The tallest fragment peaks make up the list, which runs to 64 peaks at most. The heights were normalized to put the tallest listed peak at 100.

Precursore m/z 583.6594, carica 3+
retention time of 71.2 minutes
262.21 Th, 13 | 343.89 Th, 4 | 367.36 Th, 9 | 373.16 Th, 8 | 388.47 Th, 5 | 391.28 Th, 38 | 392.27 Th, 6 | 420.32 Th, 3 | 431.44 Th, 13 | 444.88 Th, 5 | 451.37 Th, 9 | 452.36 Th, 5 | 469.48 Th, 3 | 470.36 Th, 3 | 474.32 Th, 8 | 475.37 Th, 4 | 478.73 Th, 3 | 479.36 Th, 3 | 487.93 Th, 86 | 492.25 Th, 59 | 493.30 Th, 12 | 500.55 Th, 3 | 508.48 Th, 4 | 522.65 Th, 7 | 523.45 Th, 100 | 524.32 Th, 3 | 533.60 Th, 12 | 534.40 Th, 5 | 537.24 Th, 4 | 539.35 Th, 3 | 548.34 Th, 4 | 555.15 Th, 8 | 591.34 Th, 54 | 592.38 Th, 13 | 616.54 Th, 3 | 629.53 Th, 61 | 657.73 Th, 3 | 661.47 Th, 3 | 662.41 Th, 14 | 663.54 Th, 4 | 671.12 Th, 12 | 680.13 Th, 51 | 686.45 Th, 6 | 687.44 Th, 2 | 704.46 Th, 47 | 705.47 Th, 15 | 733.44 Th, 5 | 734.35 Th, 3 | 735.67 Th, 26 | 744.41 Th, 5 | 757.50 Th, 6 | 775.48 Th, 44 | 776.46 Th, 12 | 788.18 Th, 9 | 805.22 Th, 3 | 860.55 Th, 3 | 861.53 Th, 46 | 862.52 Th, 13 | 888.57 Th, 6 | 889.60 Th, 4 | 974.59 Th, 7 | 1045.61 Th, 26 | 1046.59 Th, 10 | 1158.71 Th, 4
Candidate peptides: {"[iTRAQ8plex]-DLEAQIAIVTESR": 0.99}
Calculated mass: 1747.9623 Da
Mass error: -3.4 ppm
Explained intensity: 87%
Peak assignments:
262.21 Th, 13 y2 | 343.89 Th, 4 ? | 367.36 Th, 9 b4^2 | 373.16 Th, 8 y3-H2O | 388.47 Th, 5 y7^2 | 391.28 Th, 38 y3 | 392.27 Th, 6 ? | 420.32 Th, 3 b1 | 431.44 Th, 13 b5^2 | 444.88 Th, 5 y8^2 | 451.37 Th, 9 ? | 452.36 Th, 5 ? | 469.48 Th, 3 ? | 470.36 Th, 3 ? | 474.32 Th, 8 y4-H2O | 475.37 Th, 4 ? | 478.73 Th, 3 ? | 479.36 Th, 3 ? | 487.93 Th, 86 b6^2 | 492.25 Th, 59 y4 | 493.30 Th, 12 y4 iso1 | 500.55 Th, 3 ? | 508.48 Th, 4 ? | 522.65 Th, 7 ? | 523.45 Th, 100 b7^2 | 524.32 Th, 3 ? | 533.60 Th, 12 ? | 534.40 Th, 5 ? | 537.24 Th, 4 ? | 539.35 Th, 3 ? | 548.34 Th, 4 ? | 555.15 Th, 8 ? | 591.34 Th, 54 y5 | 592.38 Th, 13 y5 iso1 | 616.54 Th, 3 ? | 629.53 Th, 61 b9^2 | 657.73 Th, 3 ? | 661.47 Th, 3 ? | 662.41 Th, 14 b3 | 663.54 Th, 4 b3 iso1 | 671.12 Th, 12 b10-H2O^2 | 680.13 Th, 51 b10^2 | 686.45 Th, 6 y6-H2O | 687.44 Th, 2 ? | 704.46 Th, 47 y6 | 705.47 Th, 15 ? | 733.44 Th, 5 b4 | 734.35 Th, 3 b4 iso1 | 735.67 Th, 26 b11-H2O^2 | 744.41 Th, 5 ? | 757.50 Th, 6 y7-H2O | 775.48 Th, 44 y7 | 776.46 Th, 12 y7 iso1 | 788.18 Th, 9 b12^2 | 805.22 Th, 3 ? | 860.55 Th, 3 ? | 861.53 Th, 46 b5 | 862.52 Th, 13 b5 iso1 | 888.57 Th, 6 y8 | 889.60 Th, 4 y8 iso1 | 974.59 Th, 7 b6 | 1045.61 Th, 26 b7 | 1046.59 Th, 10 b7 iso1 | 1158.71 Th, 4 b8

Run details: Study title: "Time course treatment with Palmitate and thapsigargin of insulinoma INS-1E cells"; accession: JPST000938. Source species: Rattus rattus. Recorded for this sample: material: INS-1E insulinoma cells; strain: INS-1E. Digestion: trypsin. Run on LTQ Orbitrap Velos, fragmented with CID. Fragment tolerance: 0.5 m/z.